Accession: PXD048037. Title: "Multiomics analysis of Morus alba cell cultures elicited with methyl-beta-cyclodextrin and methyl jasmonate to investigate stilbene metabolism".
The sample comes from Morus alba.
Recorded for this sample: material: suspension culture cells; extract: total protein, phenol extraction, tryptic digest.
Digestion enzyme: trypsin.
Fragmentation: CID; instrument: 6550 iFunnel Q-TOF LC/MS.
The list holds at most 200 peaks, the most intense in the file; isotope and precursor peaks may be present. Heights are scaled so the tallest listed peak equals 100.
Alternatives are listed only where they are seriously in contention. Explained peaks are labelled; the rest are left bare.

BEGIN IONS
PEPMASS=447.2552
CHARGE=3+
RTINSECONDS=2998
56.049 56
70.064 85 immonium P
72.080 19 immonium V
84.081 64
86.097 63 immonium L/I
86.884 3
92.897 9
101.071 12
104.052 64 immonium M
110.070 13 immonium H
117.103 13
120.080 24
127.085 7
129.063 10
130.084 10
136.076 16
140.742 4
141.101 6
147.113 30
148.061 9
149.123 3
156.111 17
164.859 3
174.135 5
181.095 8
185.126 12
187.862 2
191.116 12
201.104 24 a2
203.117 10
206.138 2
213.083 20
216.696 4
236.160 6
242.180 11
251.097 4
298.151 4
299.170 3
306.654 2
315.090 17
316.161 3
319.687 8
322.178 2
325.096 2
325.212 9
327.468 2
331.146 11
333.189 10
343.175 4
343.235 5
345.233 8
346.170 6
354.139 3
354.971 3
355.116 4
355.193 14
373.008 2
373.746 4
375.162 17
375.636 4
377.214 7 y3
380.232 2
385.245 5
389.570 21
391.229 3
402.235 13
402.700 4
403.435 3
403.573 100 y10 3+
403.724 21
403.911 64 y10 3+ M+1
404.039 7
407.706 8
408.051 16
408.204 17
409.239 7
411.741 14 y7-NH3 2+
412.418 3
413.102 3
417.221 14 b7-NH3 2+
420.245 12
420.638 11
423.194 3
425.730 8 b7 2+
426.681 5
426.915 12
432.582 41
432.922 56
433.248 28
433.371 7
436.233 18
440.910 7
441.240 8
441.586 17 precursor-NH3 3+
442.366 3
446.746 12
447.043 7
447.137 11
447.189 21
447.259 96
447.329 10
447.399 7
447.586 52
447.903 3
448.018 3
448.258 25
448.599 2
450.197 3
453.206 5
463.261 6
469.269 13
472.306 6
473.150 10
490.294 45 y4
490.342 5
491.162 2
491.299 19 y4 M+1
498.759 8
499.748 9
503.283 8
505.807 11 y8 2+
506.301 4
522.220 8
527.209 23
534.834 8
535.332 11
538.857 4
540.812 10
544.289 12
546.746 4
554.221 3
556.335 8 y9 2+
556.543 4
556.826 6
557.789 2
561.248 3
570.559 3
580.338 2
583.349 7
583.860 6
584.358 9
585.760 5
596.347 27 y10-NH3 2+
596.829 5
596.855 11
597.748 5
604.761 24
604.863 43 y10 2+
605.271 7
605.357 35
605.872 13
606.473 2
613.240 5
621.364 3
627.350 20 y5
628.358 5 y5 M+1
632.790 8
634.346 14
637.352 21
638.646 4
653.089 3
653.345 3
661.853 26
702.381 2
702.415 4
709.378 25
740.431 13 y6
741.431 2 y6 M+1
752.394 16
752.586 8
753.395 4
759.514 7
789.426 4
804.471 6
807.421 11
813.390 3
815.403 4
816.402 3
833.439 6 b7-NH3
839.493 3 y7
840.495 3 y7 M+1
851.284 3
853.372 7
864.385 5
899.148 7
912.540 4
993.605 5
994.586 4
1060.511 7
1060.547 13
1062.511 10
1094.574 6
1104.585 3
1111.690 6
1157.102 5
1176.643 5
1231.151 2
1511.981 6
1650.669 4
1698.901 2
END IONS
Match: MPTK(carb)VLHITTR (prob. 70%)